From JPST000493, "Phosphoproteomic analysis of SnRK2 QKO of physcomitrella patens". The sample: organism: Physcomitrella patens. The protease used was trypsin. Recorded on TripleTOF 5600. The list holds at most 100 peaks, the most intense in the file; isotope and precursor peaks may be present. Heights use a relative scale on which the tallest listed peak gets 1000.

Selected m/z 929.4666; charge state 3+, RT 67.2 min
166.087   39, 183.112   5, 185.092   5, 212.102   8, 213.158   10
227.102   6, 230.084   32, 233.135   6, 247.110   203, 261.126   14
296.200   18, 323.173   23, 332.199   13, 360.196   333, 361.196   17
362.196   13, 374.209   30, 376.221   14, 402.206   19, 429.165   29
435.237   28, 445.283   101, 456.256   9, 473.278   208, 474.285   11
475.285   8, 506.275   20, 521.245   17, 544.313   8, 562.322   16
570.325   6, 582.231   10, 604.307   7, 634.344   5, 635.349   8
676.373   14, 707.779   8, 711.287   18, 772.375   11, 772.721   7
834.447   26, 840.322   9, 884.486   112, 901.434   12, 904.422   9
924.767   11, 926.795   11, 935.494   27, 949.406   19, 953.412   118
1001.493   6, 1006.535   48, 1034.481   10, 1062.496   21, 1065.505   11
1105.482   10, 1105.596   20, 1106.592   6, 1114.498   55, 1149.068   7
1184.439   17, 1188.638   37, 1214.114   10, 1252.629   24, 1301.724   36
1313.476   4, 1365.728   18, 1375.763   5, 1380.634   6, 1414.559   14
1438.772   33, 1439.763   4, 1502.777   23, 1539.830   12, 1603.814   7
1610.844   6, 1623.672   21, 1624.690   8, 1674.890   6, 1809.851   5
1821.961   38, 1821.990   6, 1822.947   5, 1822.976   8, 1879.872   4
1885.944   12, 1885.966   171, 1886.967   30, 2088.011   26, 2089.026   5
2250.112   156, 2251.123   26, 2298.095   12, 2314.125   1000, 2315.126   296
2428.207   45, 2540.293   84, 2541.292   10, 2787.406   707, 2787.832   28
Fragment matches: 435.24: y_3; 506.28: y_4; 676.37: y_6; 834.45: y_8; 935.49: y_9; 1006.54: y_10; 1105.60: y_11; 1252.63: y_12; 1365.73: y_13; 1502.78: y_14; 1603.81: y_15; 1674.89: y_16; 1885.97: y_18; 2088.01: y_20; 2314.13: y_22; 1214.11: y_23++; 2540.29: y_24; 247.11: b_2; 360.20: b_3; 473.28: b_4; 570.33: b_5; 901.43: b_8; 1188.64: y_12-CH4SO; 1301.72: y_13-CH4SO; 1438.77: y_14-CH4SO; 1539.83: y_15-CH4SO; 1821.96: y_18-CH4SO; 2250.11: y_22-CH4SO; 1149.07: y_22-NH3++; 183.11: b_2-CH4SO; 332.20: a_3; 445.28: a_4; 212.10: internal-PN; 227.10: internal-PE; 261.13: internal-M[Oxidation]L; 374.21: internal-M[Oxidation]LL; 429.17: internal-PESD; 521.25: internal-PNATH; 361.20: b_3 isotope; 474.29: b_4 isotope; 1106.59: y_11 isotope; 1439.76: y_14-CH4SO isotope; 1822.98: y_18-CH4SO isotope; 1886.97: y_18 isotope; 2089.03: y_20 isotope; 2251.12: y_22-CH4SO isotope; 2315.13: y_22 isotope; 2541.29: y_24 isotope
Possible peptides:
  VM[Oxidation]LLPESDPNATHIM[Oxidation]VATGTGIAPYR (secure)
Calculated monoisotopic mass: 2785.3779 Da
Mass error: +0.0 ppm
Backbone bonds with an ion: 18 of 25